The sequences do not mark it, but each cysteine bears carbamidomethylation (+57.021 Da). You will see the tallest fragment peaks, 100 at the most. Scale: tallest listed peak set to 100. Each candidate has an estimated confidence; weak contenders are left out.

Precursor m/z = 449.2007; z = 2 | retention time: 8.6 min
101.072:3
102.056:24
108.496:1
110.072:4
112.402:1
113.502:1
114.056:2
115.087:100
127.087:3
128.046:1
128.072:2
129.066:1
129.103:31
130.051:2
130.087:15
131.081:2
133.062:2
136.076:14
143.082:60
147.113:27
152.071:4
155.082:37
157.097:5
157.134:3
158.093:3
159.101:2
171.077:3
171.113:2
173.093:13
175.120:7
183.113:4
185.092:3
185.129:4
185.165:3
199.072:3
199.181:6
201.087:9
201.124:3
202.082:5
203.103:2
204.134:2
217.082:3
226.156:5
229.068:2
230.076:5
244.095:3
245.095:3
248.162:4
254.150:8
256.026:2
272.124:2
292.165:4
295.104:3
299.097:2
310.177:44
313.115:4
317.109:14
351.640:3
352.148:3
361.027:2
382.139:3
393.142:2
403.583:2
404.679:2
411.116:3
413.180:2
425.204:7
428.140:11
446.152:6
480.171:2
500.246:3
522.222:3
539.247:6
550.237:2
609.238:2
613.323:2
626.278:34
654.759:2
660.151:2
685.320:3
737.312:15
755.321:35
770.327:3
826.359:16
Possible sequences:
  AAESNDYK: almost certain, 99%
Modified residues: none
Precursor error: -0.8 ppm
Measured neutral mass: 896.387 Da
Order not shown by the fragments: none
Fragment assignments: 147.11 y1; 310.18 y2; 425.20 y3; 539.25 y4; 626.28 y5; 755.32 y6; 826.36 y7; 143.08 b2; 272.12 b3; 129.10 y1-18; 130.09 y1-17; 292.17 y2-18; 522.22 y4-17; 737.31 y6-18; 404.68 y7-18(2+); 115.09 a2; 173.09 int(AE-28); 199.07 int(ES-18); 201.09 int(AE); 202.08 int(SN); 217.08 int(ES); 230.08 int(ND); 299.10 int(SND-18); 317.11 int(SND); 393.14 int(NDY); 446.15 int(ESND); 480.17 int(SNDY); 102.06 immonium E; 136.08 immonium Y

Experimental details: The protein sample was treated with trypsin for digestion. Acquisition: HCD on Q Exactive HF.